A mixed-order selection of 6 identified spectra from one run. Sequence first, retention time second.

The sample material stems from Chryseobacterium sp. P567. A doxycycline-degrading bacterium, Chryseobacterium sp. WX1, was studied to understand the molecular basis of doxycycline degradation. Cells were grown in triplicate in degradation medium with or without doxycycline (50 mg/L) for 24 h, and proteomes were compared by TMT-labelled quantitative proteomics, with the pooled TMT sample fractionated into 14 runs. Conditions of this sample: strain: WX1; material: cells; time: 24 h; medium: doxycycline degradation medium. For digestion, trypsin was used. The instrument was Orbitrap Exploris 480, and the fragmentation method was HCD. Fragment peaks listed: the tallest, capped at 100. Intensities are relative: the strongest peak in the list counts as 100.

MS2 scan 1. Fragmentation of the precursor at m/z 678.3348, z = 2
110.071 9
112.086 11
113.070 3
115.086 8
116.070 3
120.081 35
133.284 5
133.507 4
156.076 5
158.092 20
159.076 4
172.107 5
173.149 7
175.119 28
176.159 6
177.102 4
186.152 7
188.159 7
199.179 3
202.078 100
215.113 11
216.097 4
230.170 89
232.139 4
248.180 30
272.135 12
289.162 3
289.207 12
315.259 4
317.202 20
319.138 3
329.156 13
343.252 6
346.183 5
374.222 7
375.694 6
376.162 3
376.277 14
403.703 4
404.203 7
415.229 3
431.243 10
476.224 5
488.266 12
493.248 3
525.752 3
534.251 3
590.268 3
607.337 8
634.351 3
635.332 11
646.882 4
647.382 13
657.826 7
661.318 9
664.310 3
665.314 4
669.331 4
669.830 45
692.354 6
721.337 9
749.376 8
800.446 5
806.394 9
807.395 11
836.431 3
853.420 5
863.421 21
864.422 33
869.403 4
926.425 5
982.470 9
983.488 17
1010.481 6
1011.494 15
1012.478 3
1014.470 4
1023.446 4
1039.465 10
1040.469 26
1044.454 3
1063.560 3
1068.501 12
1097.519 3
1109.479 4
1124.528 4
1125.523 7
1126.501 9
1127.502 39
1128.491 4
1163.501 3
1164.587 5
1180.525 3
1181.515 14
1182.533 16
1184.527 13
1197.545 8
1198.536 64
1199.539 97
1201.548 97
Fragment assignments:
ion	m/z
y1	175.119
y2	232.139
y3	289.162
y4	346.183
y5	493.248
y8	664.310
y9	721.337
y13	1039.465
b1	317.202
b2	374.222
b3	431.243
b4	488.266
b5	635.332
b6	692.354
b7	749.376
b8	806.394
b9	863.421
b10	1010.481
b12	1124.528
y1-NH3	158.092
y2-NH3	215.113
y3-NH3	272.135
y4-NH3	329.156
y5-NH3	476.224
y7-NH3	590.268
a1	289.207
a5	607.337
precursor-H2O^2	669.331
precursor-NH3^2	669.830
internal GGGF	319.138
imm. R-NH3	112.086
imm. F	120.081
intact tag	230.170
Putative peptide: [TMT6plex]-SGGGFGGGGFGGGR (prob. 99%)
RT (min): 20.7

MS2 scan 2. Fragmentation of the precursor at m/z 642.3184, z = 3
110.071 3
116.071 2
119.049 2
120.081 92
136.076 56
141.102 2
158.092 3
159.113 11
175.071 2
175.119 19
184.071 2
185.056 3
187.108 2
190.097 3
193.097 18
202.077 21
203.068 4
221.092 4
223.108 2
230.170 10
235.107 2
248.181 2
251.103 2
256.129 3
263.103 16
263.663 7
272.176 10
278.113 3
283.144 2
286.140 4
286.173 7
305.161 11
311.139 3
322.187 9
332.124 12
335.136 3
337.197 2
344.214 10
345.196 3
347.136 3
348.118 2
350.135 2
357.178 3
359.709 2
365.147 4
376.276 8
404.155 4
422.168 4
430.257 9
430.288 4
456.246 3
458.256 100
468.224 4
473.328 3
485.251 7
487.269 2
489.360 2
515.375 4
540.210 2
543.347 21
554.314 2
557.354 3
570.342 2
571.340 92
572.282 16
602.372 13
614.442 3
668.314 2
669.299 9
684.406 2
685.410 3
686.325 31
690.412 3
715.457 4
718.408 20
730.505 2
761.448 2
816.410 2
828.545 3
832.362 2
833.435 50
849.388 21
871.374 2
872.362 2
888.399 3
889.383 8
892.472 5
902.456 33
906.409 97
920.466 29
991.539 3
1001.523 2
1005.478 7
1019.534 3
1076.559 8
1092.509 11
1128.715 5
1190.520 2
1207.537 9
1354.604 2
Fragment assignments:
ion	m/z
y1	175.119
y2	322.187
y3	485.251
y4	572.282
y5	686.325
y6	849.388
y7	906.409
y8	1005.478
y9	1092.509
y10	1207.537
y11	1354.604
b1	344.214
b2	458.256
b3	571.340
b4	718.408
b5	833.435
b6	920.466
b7	1019.534
b8	1076.559
y1-NH3	158.092
y2-NH3	305.161
y3-NH3	468.224
y5-H2O	668.314
y5-NH3	669.299
y6-NH3	832.362
y7-H2O	888.399
y7-NH3	889.383
y10-NH3	1190.520
b3-NH3	554.314
b5-NH3	816.410
b6-H2O	902.456
b7-H2O	1001.523
a2	430.257
a3	543.347
a4	690.412
a6	892.472
a7	991.539
internal SV-CO	159.113
internal DS-CO	175.071
internal DS-H2O	185.056
internal SV	187.108
internal GY-CO	193.097
internal DS	203.068
internal GY	221.092
internal SY-CO	223.108
internal FD-CO	235.107
internal SY	251.103
internal FD	263.103
internal YN	278.113
internal YF-CO	283.144
internal YF	311.139
internal FDS-H2O	332.124
internal GYN	335.136
internal YNS-H2O	347.136
internal FDS	350.135
internal YNS	365.147
internal GYNS	422.168
imm. F	120.081
imm. Y	136.076
intact tag	230.170
Putative peptide: [TMT6plex]-NNIFDSVGYNSYFR (prob. 99%)
RT (min): 37.7

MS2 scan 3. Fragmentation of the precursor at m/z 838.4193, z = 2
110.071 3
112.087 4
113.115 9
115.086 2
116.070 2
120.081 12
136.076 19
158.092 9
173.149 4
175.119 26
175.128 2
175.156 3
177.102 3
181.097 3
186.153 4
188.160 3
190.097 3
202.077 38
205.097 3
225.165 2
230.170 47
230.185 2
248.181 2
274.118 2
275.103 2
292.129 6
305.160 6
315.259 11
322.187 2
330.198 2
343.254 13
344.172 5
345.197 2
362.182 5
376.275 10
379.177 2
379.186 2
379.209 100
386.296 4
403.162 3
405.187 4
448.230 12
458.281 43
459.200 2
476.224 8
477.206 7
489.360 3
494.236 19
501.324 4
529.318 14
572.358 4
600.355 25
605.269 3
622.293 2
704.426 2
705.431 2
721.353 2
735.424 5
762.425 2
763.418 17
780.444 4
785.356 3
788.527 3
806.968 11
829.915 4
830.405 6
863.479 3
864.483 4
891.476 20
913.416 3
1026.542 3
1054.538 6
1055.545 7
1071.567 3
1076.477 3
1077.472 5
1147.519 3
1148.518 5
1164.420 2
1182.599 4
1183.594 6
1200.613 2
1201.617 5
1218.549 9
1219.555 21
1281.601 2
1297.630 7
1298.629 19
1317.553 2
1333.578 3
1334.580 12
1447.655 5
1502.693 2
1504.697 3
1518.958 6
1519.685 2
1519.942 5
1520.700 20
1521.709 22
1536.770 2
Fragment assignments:
ion	m/z
y1	175.119
y2	322.187
y3	379.209
y4	494.236
y5	622.293
y6	785.356
y7	913.416
y8	1076.477
y9	1147.519
y10	1218.549
y11	1333.578
b1	343.254
b2	458.281
b3	529.318
b4	600.355
b5	763.418
b6	891.476
b7	1054.538
b8	1182.599
b9	1297.630
y1-NH3	158.092
y2-NH3	305.160
y3-NH3	362.182
y4-H2O	476.224
y4-NH3	477.206
y5-NH3	605.269
a1	315.259
a3	501.324
a4	572.358
a5	735.424
a6	863.479
a7	1026.542
internal GF-CO	177.102
internal GF	205.097
internal YQ	292.129
imm. R-NH3	112.087
imm. F	120.081
imm. Y	136.076
intact tag	230.170
a6 isotope	864.483
b7 isotope	1055.545
Putative peptide: [TMT6plex]-LN[Deamidated]AAYQYQN[Deamidated]GFR (prob. 99%)
RT (min): 29.9

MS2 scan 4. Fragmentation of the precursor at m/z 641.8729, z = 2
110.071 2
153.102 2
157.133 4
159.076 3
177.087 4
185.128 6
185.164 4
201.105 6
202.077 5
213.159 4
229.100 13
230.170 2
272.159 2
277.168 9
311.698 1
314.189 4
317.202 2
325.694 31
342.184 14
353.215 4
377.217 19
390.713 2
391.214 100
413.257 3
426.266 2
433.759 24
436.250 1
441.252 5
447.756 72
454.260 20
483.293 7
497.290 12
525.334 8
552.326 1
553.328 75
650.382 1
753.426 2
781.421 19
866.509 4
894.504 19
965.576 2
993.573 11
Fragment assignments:
ion	m/z
y2	177.087
b1	317.202
b2	454.260
b3	553.328
b4	650.382
b5	781.421
b5^2	391.214
b6	894.504
b6^2	447.756
b7	993.573
b7^2	497.290
y2-H2O	159.076
y3-H2O	272.159
b2-H2O	436.250
a2	426.266
a3	525.334
a5	753.426
a6	866.509
a7	965.576
internal IA-CO	157.133
internal IA	185.128
internal LV-CO	185.164
internal PM-CO	201.105
internal LV	213.159
internal PM	229.100
internal PML	342.184
internal VPML	441.252
imm. H	110.071
intact tag	230.170
Putative peptide: [TMT6plex]-SHVPMLVIAS (prob. 99%)
RT (min): 33.9

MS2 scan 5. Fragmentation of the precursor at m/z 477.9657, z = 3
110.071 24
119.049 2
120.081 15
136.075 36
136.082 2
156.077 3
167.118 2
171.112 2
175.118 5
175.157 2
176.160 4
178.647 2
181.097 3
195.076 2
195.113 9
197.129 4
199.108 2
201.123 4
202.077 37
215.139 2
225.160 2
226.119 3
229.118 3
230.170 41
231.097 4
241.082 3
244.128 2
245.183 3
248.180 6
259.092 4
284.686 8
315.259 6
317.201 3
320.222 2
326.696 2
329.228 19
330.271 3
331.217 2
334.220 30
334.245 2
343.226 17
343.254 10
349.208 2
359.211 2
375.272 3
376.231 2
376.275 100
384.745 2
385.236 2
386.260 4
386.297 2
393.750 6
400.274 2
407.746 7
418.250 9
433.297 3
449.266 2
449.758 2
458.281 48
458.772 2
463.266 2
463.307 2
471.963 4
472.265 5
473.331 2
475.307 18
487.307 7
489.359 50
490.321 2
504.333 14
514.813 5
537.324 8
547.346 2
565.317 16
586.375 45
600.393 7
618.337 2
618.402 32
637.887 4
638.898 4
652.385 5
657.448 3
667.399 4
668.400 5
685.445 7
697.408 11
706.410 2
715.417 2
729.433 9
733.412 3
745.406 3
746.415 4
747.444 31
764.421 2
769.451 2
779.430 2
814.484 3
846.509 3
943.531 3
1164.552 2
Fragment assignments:
ion	m/z
y1	376.275
y2	489.359
y2^2	245.183
y3	618.402
y4	747.444
y5	846.509
b2	229.118
b3	586.375
b4	685.445
b4^2	343.226
b5	814.484
b5^2	407.746
b6	943.531
b6^2	472.265
y3-H2O	600.393
y4-H2O	729.433
b3-H2O^2	284.686
b4-H2O^2	334.220
b6-H2O^2	463.266
a2	201.123
a4	657.448
precursor-H2O^3	471.963
internal EE-CO	231.097
internal EE-H2O	241.082
internal EE	259.092
internal K[TMT6plex]VEE	715.417
intact tag	230.170
Putative peptide: LDK[TMT6plex]VEEIK[TMT6plex] (prob. 99%)
RT (min): 26.6

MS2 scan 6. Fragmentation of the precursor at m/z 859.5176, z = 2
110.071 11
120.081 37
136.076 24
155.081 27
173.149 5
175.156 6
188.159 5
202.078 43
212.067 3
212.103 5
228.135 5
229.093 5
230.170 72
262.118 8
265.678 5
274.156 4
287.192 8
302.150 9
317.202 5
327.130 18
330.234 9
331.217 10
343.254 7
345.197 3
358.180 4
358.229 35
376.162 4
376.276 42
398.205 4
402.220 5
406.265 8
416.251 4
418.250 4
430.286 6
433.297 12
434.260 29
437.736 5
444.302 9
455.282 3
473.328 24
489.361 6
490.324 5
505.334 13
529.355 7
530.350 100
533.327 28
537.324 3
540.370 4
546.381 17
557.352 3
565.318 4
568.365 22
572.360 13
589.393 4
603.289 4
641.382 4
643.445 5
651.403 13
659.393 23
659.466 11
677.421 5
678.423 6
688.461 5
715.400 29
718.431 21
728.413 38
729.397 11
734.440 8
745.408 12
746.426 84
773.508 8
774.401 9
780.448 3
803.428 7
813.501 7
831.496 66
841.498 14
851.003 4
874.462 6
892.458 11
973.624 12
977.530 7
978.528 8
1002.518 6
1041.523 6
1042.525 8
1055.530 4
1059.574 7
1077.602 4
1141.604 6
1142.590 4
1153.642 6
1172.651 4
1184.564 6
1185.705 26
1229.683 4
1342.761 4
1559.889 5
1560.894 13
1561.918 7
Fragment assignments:
ion	m/z
y1	376.276
y2	489.361
y3	546.381
y4	659.466
y5	773.508
y7	973.624
y9	1185.705
b1	287.192
b2	434.260
b3	533.327
b5	745.408
b8	1059.574
b9	1172.651
b10	1229.683
b11	1342.761
y3-NH3	529.355
b2-H2O	416.251
a2	406.265
a3	505.334
precursor-NH3^2	851.003
imm. F	120.081
intact tag	230.170
Putative peptide: [TMT6plex]-GFVPN[Deamidated]SINIGLK[TMT6plex] (prob. 98%)
RT (min): 39.7